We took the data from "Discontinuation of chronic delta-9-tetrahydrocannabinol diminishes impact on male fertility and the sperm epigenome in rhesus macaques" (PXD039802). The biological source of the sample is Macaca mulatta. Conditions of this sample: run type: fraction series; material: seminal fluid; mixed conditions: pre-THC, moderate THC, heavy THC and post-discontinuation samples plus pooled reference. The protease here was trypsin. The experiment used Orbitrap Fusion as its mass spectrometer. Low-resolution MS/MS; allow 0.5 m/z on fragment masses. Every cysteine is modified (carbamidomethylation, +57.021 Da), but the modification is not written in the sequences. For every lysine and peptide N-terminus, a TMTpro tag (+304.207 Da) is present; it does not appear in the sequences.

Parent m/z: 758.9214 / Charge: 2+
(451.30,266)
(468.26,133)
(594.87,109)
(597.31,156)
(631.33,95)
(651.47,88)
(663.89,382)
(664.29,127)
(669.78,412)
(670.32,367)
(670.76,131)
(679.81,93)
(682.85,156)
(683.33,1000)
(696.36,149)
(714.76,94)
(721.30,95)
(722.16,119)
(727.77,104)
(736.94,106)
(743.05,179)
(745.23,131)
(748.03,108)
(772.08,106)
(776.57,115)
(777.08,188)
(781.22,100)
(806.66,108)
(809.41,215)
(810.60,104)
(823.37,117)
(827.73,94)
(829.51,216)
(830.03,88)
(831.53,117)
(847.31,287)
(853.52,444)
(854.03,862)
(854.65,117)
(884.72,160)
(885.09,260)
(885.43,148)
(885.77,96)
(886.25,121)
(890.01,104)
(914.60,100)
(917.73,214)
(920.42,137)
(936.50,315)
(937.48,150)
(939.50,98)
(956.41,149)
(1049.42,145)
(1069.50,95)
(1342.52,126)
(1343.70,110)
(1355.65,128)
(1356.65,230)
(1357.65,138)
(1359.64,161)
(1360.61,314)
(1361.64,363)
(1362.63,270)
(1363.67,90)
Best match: YEVLFLGTDR
How sure: 0.90
Other contenders: none found
Elemental formula: C64[13C]7H110N14[15N]2O20 | Precursor error: +1.6 ppm | Explained intensity: 13% | Protein match: Semaphorin 3F (SEMA3F, F7HC49) | Location: 478-487 | Order not shown by the fragments: G7-D9
Peaks accounted for: 468.26 -> b1 | 597.31 -> b2 | 696.36 -> b3 | 809.41 -> b4 | 810.60 -> b4 13C | 920.42 -> y8 | 956.41 -> b5 | 1049.42 -> y9 | 1069.50 -> b6 | 1342.52 -> b9 | 1343.70 -> b9 13C